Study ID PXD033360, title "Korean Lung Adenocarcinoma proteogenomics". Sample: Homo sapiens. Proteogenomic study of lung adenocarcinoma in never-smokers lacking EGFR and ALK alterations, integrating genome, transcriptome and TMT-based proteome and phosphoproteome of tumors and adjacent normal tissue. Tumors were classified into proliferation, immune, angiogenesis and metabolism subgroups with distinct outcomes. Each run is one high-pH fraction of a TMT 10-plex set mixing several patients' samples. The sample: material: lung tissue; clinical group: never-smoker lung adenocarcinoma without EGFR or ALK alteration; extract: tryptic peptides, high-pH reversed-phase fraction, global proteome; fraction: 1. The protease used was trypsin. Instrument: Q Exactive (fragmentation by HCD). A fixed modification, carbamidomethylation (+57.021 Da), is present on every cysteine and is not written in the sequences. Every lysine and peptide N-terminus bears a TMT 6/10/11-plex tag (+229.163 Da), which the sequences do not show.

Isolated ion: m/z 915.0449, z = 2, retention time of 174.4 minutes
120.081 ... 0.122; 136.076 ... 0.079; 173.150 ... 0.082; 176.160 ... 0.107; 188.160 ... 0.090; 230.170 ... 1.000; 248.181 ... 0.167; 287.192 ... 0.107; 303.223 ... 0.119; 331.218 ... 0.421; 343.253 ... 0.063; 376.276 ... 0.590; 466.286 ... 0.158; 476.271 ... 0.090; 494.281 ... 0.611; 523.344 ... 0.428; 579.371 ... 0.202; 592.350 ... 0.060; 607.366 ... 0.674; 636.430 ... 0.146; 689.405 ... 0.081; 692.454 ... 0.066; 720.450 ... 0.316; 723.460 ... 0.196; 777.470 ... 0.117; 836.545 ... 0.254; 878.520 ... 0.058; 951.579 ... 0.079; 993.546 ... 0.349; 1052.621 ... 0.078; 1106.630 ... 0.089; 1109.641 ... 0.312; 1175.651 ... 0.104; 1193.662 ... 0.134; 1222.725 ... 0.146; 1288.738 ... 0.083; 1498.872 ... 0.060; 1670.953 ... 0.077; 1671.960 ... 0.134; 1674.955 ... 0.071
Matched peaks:
intact tag	230.17
b3	607.37
b2	494.28
y1	376.28
y2	523.34
b1	331.22
b7	993.55
b4	720.45
y8	1109.64
y5	836.55
a3	579.37
y4	723.46
a2	466.29
y9	1222.73
y3	636.43
b9	1193.66
immonium F	120.08
a1	303.22
b5	777.47
b9-H2O	1175.65
b2-H2O	476.27
b8	1106.63
b10-H2O	1288.74
immonium Y	136.08
y6	951.58
y7	1052.62
a4	692.45
y11	1498.87
b6	878.52
Leading candidate: TYLLGTDLSIFK - firm, 99%
Formula: C81[13C]8H143N15[15N]2O23 | Calculated monoisotopic mass: 1828.0752 Da | Mass error: +0.0 ppm | Intensity explained: 87% | Bond coverage: 11 of 11 | Protein match: Syndetin (VPS50, Q96JG6) | Protein positions: 397-408 | Species: Homo sapiens | Stretches of unproven order: none